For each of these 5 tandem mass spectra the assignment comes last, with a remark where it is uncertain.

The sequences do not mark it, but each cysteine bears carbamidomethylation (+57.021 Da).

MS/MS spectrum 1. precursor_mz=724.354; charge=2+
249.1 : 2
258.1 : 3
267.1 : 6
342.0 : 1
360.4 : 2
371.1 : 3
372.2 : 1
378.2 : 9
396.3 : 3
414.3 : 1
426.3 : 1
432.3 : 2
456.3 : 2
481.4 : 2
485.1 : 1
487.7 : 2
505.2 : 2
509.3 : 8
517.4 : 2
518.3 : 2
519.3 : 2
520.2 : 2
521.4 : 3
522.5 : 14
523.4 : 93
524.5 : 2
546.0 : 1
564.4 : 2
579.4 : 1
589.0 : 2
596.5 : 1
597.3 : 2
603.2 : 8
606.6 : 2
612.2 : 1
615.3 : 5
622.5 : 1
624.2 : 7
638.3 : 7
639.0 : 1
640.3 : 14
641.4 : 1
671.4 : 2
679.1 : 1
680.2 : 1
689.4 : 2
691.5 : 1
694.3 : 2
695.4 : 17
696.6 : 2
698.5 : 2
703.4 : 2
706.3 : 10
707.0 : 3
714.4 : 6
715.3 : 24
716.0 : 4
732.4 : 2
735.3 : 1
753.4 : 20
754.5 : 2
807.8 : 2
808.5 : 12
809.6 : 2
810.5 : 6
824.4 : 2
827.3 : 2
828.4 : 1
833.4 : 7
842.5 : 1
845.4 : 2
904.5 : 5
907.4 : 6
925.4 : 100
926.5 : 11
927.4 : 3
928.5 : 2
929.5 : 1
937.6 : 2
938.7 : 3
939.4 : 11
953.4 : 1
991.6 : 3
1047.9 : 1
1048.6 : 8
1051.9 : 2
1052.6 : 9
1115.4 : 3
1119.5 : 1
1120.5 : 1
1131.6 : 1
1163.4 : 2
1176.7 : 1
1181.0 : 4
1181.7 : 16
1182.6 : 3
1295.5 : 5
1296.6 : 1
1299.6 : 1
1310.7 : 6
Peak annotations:
m/z 523.4: y4
m/z 638.3: y5 +D
m/z 695.4: y6 +G
m/z 808.5: y7 +L
m/z 939.4: y8 +M
m/z 1052.6: y9 +L
m/z 1181.7: y10 +E
m/z 1310.7: y11 +E
m/z 267.1: b2 +HE
m/z 396.3: b3 +E
m/z 509.3: b4 +L
m/z 640.3: b5 +M
m/z 753.4: b6 +L
m/z 810.5: b7 +G
m/z 925.4: b8 +D
m/z 1295.5: b11 +PCL
m/z 249.1: b2-H2O
m/z 378.2: b3-H2O
m/z 907.4: b8-H2O
m/z 715.3: precursor-H2O++
m/z 524.5: y4 13C
m/z 641.4: b5 13C
m/z 696.6: y6 13C
m/z 754.5: b6 13C
m/z 809.6: y7 13C
m/z 926.5: b8 13C
m/z 1296.6: b11 13C
Peptide candidates:
1. HEELMLGDPCLK[Label:13C(6)] | confident

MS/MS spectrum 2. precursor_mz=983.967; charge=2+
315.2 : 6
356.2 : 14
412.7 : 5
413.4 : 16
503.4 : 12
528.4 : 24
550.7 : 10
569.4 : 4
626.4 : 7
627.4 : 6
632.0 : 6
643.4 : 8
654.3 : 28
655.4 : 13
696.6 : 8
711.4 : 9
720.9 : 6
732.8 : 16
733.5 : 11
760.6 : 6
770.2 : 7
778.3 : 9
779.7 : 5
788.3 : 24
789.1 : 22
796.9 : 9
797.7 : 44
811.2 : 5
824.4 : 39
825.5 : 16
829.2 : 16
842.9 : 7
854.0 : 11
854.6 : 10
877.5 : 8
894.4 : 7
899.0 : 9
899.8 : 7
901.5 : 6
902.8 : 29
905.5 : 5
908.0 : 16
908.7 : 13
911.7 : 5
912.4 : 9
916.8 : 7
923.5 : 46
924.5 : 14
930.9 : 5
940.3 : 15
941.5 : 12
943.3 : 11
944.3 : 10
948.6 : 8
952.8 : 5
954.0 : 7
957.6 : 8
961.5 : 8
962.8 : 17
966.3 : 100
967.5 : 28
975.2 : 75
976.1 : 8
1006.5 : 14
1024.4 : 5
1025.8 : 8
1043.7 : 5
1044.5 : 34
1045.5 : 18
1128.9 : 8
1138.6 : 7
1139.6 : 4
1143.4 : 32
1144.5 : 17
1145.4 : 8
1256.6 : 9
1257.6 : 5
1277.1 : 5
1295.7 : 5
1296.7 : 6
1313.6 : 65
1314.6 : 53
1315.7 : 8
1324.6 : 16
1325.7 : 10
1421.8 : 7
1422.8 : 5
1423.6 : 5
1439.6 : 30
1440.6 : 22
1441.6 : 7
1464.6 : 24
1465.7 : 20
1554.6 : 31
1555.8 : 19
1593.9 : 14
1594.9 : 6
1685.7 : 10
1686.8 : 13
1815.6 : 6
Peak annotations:
m/z 413.4: y3 +MEK[Label:13C(6)]
m/z 528.4: y4 +D
m/z 643.4: y5 +D
m/z 829.2: y6 +W
m/z 943.3: y7 +N
m/z 1044.5: y8 +T
m/z 1464.6: y12
m/z 732.8: y12++
m/z 1593.9: y13 +E
m/z 797.7: y13++
m/z 854.0: y14++ +I
m/z 902.8: y15++ +P
m/z 503.4: b4
m/z 923.5: b8
m/z 1024.4: b9 +T
m/z 1138.6: b10 +N
m/z 1324.6: b11 +W
m/z 1439.6: b12 +D
m/z 1554.6: b13 +D
m/z 1685.7: b14 +M
m/z 908.0: b15++ +E
m/z 811.2: y6-H2O
m/z 356.2: b3-H2O
m/z 905.5: b8-H2O
m/z 1006.5: b9-H2O
m/z 1421.8: b12-H2O
m/z 1296.7: a11
m/z 975.2: precursor-H2O++
m/z 924.5: b8 13C
m/z 1045.5: y8 13C
m/z 1325.7: b11 13C
m/z 1440.6: b12 13C
m/z 1465.7: y12 13C
m/z 1594.9: y13 13C
Peptide candidates:
1. YPIEHGIITNWDDMEK[Label:13C(6)] | confident

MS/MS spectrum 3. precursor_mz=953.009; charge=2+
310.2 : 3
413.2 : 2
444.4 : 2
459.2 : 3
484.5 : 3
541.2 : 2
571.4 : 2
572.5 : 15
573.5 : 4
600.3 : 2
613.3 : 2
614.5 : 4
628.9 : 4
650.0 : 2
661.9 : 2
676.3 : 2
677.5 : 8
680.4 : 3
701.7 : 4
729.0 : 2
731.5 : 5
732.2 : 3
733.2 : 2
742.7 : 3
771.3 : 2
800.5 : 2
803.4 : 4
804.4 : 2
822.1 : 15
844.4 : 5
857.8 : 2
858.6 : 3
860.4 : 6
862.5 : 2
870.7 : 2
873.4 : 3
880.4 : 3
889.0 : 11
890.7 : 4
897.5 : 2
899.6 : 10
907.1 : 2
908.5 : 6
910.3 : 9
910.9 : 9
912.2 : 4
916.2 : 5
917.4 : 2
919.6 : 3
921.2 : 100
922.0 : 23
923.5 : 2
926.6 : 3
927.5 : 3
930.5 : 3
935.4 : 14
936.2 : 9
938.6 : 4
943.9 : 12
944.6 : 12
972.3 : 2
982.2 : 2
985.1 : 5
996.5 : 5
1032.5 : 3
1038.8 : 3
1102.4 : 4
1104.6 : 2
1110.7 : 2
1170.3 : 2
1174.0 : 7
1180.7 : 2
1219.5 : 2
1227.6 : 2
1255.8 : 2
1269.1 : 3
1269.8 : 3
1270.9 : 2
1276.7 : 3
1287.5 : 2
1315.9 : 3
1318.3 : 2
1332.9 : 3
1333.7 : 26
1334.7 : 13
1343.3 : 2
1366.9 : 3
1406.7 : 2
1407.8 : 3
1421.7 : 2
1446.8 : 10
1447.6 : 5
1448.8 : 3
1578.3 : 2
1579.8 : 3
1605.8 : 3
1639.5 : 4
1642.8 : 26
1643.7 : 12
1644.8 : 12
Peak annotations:
m/z 484.5: y4
m/z 613.3: y5 +E
m/z 873.4: y7 +M[Oxidation]L
m/z 1333.7: y11
m/z 1446.8: y12 +I
m/z 1642.8: y14 +PV
m/z 822.1: y14++
m/z 889.0: y15++ +K[Label:13C(6)]
m/z 572.5: b6
m/z 1421.7: b13
m/z 943.9: precursor-H2O++
m/z 573.5: b6 13C
m/z 1334.7: y11 13C
m/z 1643.7: y14 13C
Peptide candidates:
1. AGK[Label:13C(6)]PVICATQM[Oxidation]LESMIK[Label:13C(6)] | likely
2. AGK[Label:13C(6)]PVICATQMLESM[Oxidation]IK[Label:13C(6)] | unlikely
Too few site-determining ions to place the modification firmly.

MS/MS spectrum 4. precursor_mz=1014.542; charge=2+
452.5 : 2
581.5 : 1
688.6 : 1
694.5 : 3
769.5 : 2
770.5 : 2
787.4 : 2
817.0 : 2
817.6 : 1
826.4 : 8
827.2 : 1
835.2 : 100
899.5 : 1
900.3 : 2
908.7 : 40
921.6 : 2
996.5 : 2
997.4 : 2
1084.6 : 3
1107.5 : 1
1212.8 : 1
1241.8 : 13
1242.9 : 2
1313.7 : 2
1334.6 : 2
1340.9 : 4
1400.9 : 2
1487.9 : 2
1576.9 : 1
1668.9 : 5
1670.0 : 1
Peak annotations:
m/z 581.5: y5
m/z 694.5: y6 +L
m/z 921.6: y8 +NI
m/z 1084.6: y9 +Y
m/z 1313.7: y11 +TQ
m/z 1400.9: y12 +S
m/z 1668.9: y15 +PGN
m/z 835.2: y15++
m/z 908.7: y16++ +F
m/z 1576.9: b14
m/z 826.4: y15-H2O++ or y15-NH3++
m/z 1670.0: y15 13C
Peptide candidates:
1. VLFPGNSTQYNILEGLEK[Label:13C(6)] | confident

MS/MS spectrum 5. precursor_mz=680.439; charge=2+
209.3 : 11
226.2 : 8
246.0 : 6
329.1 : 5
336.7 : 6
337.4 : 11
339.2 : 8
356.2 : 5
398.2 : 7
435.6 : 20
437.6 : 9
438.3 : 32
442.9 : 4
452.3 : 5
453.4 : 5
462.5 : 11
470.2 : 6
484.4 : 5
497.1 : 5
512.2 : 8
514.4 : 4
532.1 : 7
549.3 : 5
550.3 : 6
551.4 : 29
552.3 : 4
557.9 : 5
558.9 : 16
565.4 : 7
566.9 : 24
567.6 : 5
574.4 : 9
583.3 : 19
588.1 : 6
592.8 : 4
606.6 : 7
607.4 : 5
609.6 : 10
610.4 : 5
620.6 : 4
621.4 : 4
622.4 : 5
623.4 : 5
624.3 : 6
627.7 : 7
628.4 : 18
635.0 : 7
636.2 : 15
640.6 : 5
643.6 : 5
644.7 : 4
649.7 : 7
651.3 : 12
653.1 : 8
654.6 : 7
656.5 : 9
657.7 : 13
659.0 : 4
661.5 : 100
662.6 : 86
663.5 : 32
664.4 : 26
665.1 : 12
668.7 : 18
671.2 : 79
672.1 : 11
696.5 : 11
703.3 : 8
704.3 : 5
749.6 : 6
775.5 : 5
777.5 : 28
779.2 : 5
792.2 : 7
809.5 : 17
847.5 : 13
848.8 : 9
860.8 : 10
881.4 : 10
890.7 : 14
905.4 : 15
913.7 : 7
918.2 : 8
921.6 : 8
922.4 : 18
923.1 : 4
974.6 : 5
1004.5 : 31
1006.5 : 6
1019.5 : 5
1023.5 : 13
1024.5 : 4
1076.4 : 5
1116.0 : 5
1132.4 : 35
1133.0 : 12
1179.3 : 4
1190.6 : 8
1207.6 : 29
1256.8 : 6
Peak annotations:
m/z 337.4: y3 +AIK[Label:13C(6)]
m/z 438.3: y4 +T
m/z 551.4: y5 +L
m/z 777.5: y7 +LI
m/z 890.7: y8 +L
m/z 1004.5: y9 +N
m/z 1132.4: y10 +Q
m/z 566.9: y10++
m/z 356.2: b3 +NLQ
m/z 470.2: b4 +N
m/z 583.3: b5 +L
m/z 696.5: b6 +L
m/z 809.5: b7 +I
m/z 922.4: b8 +L
m/z 1023.5: b9 +T
m/z 1207.6: b11 +AI
m/z 339.2: b3-NH3
m/z 452.3: b4-H2O
m/z 565.4: b5-H2O
m/z 905.4: b8-NH3
m/z 1006.5: b9-NH3
m/z 1190.6: b11-NH3
m/z 671.2: precursor-H2O++
m/z 552.3: y5 13C
m/z 1024.5: b9 13C
Peptide candidates:
1. NLQNLLILTAIK[Label:13C(6)] | confident

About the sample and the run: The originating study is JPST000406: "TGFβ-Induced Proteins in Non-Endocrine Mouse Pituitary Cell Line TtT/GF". Sample species: Mus musculus. Digest: trypsin. MS used: LTQ Orbitrap. Fragment masses are of low resolution, good to about 0.5 m/z.